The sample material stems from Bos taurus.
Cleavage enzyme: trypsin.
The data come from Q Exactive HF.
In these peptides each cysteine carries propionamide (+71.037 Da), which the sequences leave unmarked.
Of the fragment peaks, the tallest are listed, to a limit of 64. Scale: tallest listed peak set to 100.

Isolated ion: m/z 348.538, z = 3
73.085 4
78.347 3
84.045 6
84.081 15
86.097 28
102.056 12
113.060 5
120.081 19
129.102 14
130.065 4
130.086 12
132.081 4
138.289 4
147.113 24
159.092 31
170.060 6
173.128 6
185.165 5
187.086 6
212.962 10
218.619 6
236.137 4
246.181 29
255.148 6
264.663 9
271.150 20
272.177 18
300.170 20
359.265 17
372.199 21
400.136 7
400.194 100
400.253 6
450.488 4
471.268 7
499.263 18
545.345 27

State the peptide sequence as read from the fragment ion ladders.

Precursor (3+) at m/z 348.538: neutral mass 1042.592 Da.

For the y series, read from the C-terminus and start from water plus a proton (19.018):
y1 147.113: +128.095 = K
y2 246.181: +99.068 = V
y3 359.265: +113.084 = L/I
y4 545.345: +186.080 = W
Subtracting the last y ion from MH+: 498.25 = a gap (residues unknown)

b fragments, read from the N-terminus, starting with one proton (1.007):
b2 271.150: +270.143 = a gap that fits N + R (order open)
b3 400.194: +129.044 = E
b4 499.263: +99.069 = V

Partial sequence: [gap 270.143]EVWLVK. L = Leu or Ile.

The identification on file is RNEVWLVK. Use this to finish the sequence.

- RN: calculated 270.144, observed 270.143
Whole peptide: calculated 1042.592 Da, measured 1042.592.

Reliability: 99%
Ion assignments:
84.045,imm(E-H2O)
84.081,imm(K-NH3)
86.097,imm(L/I)
102.056,imm(E)
129.102,y1-H2O
130.086,y1-NH3
147.113,y1
159.092,imm(W)
246.181,y2
264.663,y4-NH3^2
271.150,b2
272.177,internal-WL-CO
300.170,internal-WL
359.265,y3
372.199,a3
400.194,b3
471.268,a4
499.263,b4
545.345,y4